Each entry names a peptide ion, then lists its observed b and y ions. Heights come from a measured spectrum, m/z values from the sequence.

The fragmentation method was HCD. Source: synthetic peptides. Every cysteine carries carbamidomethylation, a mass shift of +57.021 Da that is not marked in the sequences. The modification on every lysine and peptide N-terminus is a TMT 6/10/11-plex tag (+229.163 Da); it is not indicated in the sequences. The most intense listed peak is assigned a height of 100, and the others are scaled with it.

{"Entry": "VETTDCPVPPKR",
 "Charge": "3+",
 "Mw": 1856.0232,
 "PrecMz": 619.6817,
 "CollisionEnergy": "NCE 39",
 "masses": [175.119,315.218,329.239,363.745,413.279,458.281,461.805,541.821,559.329,599.334,629.430,649.858,660.377,700.382,726.482,764.903,775.404,825.551,922.604,935.434,1032.487,1082.634,1131.555,1197.661],
 "heights": [14,1,17,30,2,16,11,100,11,2,6,2,10,7,45,10,61,4,8,20,2,3,3,1],
 "label": ["y1","y3^2","b1","y4^2","y5^2","b2","y6^2","y7^2","b3","y8^2","y3","y9^2","b4","y10^2","y4","y11^2","b5","y5","y6","b6","b7","y7","b8","y8"]}

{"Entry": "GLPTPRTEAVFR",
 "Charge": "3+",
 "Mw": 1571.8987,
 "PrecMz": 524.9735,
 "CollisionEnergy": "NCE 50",
 "masses": [175.119,287.192,322.187,400.276,421.256,426.269,488.272,492.293,497.328,541.314,576.832,598.376,621.336,626.367,722.383],
 "heights": [54,62,8,100,3,4,2,15,5,13,2,16,8,3,13],
 "label": ["y1","b1","y2","b2","y3","b6^2","y8^2","y4","b3","b8^2","b9^2","b4","y5","b10^2","y6"]}

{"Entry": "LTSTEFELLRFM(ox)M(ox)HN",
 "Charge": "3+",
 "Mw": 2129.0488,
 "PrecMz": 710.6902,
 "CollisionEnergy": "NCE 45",
 "masses": [133.061,270.120,343.254,444.302,531.334,632.382,710.406,761.424,783.940,908.493,1037.535,1150.619,1263.703],
 "heights": [15,29,55,32,35,38,42,100,14,21,30,9,6],
 "label": ["y1","y2","b1","b2","b3","b4","b10^2","b5","b11^2","b6","b7","b8","b9"]}

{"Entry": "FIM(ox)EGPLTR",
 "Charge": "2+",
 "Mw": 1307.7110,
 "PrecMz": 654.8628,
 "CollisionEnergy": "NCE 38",
 "masses": [175.119,276.167,377.239,486.303,490.323,543.325,637.358,672.367,766.401,823.422,932.487,1033.559],
 "heights": [64,9,69,9,46,100,15,19,11,24,8,6],
 "label": ["y1","y2","b1","y4","b2","y5","b3","y6","b4","b5","y8","b7"]}

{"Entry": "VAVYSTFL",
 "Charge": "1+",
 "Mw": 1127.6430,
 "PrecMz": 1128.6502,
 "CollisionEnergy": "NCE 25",
 "masses": [329.239,400.276,499.344,662.407,749.440,800.419,850.487,997.556],
 "heights": [34,50,100,90,54,4,72,61],
 "label": ["b1","b2","b3","b4","b5","y7","b6","b7"]}

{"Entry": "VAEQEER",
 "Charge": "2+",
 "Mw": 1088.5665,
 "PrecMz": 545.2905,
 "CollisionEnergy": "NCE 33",
 "masses": [175.119,304.162,329.239,400.276,529.318,561.263,657.377,761.342,786.419,915.462],
 "heights": [64,100,27,17,37,14,28,34,89,34],
 "label": ["y1","y2","b1","b2","b3","y4","b4","y6","b5","b6"]}

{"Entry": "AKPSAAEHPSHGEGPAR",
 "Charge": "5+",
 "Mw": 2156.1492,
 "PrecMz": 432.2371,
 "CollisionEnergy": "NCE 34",
 "masses": [172.108,175.119,200.619,246.156,301.207,303.151,329.736,343.209,362.180,400.230,405.696,417.580,421.779,454.223,457.297,478.942,492.816,529.273,557.337,586.294,625.867,658.465,723.353,810.385,907.438,984.624,1113.667],
 "heights": [11,26,3,15,6,2,30,18,33,63,9,14,34,15,66,10,68,14,100,51,18,4,10,11,16,2,5],
 "label": ["y3^2","y1","y4^2","y2","b1","y9^3","b2^2","y3","y7^2","y4","y8^2","b8^3","b4^2","y9^2","b5^2","b10^3","b6^2","y5","b7^2","y6","b8^2","b2","y7","y8","y9","b6","b7"]}

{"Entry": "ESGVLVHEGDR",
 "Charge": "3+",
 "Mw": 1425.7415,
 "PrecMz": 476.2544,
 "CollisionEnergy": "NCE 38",
 "masses": [175.119,290.146,307.138,347.167,356.672,359.213,413.214,446.245,476.210,503.266,540.798,602.335,613.269,712.337,715.419,814.487,825.421],
 "heights": [36,1,65,34,8,7,2,5,49,53,1,100,59,19,59,14,5],
 "label": ["y1","y2","y5^2","y3","y6^2","b1","y7^2","b2","y4","b3","b8^2","b4","y5","y6","b5","b6","y7"]}